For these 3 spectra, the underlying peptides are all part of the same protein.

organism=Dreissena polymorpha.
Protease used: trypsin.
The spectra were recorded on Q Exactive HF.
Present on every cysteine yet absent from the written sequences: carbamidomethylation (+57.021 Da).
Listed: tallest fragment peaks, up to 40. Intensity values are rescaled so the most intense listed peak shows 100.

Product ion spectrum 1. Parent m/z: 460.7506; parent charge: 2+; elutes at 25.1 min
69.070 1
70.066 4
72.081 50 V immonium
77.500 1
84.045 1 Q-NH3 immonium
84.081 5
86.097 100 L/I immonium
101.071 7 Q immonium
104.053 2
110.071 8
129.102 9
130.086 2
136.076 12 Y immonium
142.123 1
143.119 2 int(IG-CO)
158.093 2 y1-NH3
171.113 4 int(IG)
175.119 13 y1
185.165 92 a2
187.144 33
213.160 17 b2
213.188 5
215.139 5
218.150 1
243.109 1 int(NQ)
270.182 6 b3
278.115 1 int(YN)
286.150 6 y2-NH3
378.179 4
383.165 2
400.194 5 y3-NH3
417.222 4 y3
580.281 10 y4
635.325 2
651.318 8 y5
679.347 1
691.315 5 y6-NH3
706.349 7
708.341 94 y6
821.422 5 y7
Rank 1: VIGAYNQR, 0.99

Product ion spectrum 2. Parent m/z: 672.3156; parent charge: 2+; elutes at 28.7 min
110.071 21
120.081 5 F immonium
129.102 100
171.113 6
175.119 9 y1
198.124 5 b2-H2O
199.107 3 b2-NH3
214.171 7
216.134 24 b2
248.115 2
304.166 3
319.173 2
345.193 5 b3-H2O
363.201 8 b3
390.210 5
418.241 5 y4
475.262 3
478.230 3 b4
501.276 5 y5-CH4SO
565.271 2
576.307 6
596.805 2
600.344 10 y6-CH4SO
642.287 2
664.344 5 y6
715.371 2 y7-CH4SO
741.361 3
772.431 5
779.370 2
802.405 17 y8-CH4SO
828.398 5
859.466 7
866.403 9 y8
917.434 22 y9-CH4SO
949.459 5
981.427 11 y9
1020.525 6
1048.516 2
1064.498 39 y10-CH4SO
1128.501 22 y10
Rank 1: SKFDSDVM[+15.9949]GVSR, 0.99

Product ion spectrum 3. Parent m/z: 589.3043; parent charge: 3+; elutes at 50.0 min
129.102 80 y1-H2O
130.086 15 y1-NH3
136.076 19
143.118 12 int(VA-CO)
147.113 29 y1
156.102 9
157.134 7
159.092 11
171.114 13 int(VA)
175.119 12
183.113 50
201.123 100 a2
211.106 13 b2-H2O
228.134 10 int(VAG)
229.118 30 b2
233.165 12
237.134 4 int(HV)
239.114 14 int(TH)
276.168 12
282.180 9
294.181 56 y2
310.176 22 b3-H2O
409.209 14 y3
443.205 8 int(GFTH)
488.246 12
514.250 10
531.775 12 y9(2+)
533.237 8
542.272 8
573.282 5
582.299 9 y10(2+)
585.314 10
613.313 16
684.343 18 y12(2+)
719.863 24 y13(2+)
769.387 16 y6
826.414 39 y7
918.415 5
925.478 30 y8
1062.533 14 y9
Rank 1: EVVAGFTHVGTMKDFK, 0.99

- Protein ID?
  Uncharacterized protein (DPMN_105037, A0A9D4HGB3).

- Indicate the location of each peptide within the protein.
  VIGAYNQR (115-122), SKFDSDVMGVSR (746-757), EVVAGFTHVGTMKDFK (800-815).

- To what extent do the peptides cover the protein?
  That is 36 of 857 residues, so 4%.